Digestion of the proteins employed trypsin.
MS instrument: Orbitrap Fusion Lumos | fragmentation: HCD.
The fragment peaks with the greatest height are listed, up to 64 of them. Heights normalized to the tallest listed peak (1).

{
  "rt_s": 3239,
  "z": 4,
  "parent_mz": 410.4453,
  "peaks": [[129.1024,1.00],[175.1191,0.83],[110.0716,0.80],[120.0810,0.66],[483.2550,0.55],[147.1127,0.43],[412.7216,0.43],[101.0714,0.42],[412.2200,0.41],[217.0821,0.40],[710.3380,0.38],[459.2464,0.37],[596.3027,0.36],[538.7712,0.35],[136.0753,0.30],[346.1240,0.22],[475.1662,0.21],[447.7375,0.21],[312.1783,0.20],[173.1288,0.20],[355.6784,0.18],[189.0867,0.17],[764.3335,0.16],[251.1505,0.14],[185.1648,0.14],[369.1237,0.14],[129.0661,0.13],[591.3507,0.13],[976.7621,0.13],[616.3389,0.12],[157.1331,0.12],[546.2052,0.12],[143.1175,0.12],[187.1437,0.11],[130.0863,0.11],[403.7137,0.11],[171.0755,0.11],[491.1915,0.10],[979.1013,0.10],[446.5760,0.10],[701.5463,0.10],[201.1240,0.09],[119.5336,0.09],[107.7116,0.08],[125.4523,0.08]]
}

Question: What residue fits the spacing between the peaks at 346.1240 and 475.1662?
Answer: The residue matching the gap of 129.0422 is glutamate (E), residue mass 129.0426.

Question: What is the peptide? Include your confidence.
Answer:
1) SEEEAQAALNHFHR | 99%

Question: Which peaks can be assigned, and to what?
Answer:
101.07 Imm-Q
110.07 Imm-H
120.08 Imm-F
175.12 y(1)
189.09 a(2)
217.08 b(2)
312.18 y(2)
346.12 b(3)
355.68 y(5)^2
412.22 y(6)^2
412.72 y(6)^2+i
447.74 y(7)^2
459.25 y(3)
475.17 b(4)
483.26 y(8)^2
538.77 y(9)-NH3^2
546.21 b(5)
596.30 y(4)

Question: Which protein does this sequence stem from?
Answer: Probable RNA-binding protein 19 (Rbm19, Q8R3C6), residues 51 to 64.

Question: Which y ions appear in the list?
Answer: y1, y2, y3, y4, y5, y6, y7 and y8.